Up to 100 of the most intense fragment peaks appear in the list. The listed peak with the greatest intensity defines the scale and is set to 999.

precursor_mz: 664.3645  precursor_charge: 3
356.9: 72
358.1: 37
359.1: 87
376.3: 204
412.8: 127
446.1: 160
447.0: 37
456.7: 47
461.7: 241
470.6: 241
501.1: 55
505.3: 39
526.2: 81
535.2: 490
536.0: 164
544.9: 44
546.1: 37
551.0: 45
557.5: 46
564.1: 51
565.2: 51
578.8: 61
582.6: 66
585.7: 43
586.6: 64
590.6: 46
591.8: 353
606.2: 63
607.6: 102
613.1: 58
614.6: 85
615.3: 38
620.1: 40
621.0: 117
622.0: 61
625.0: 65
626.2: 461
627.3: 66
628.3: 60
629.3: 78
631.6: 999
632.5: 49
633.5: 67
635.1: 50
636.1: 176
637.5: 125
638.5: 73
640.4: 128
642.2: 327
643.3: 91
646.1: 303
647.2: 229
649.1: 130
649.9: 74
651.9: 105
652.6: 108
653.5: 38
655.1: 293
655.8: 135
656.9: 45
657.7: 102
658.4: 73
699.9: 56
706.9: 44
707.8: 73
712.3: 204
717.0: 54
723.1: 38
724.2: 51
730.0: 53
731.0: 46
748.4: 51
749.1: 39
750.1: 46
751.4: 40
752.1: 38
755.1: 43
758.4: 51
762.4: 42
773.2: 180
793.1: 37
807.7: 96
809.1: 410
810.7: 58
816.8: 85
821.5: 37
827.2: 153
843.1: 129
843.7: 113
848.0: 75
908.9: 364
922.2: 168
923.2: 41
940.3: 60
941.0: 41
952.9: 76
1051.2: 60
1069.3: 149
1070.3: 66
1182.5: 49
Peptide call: (tmt)-AAQLVDIELS(ph)PVSALR, probability 0.99
Modifications: a TMT 6/10/11-plex tag on the N-terminus and phosphorylation on S10
Chemical formula: C82[13C]4H149N21[15N]O29P
Intensity explained: 50%
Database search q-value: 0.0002
Species: Mus musculus
Order taken from the database: A1-L4, P11-V12, A14-L15
Marked peaks: 359.1 is y3; 446.1 is y4; 642.2 is y6; 809.1 is y7; 922.2 is y8; 461.7 is y8++; 1051.2 is y9; 640.4 is y11++; 613.1 is b4; 712.3 is b5; 827.2 is b6; 940.3 is b7; 1069.3 is b8; 535.2 is b8++; 1182.5 is b9; 591.8 is b9++; 773.2 is b12++; 816.8 is b13++; 908.9 is b15++; 412.8 is y8-H3PO4++; 626.2 is b10-H3PO4++; 807.7 is b13-H2O++; 526.2 is y9++ or b8-H2O++; 631.6 is precursor-H3PO4+++; 447.0 is y4 13C; 643.3 is y6 13C; 923.2 is y8 13C; 1070.3 is b8 13C

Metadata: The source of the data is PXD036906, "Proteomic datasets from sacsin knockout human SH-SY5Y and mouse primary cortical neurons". The sample comes from Mus musculus. Proteolysis: trypsin. The fragmentation method was CID. Fragment masses are of low resolution, good to about 0.5 m/z.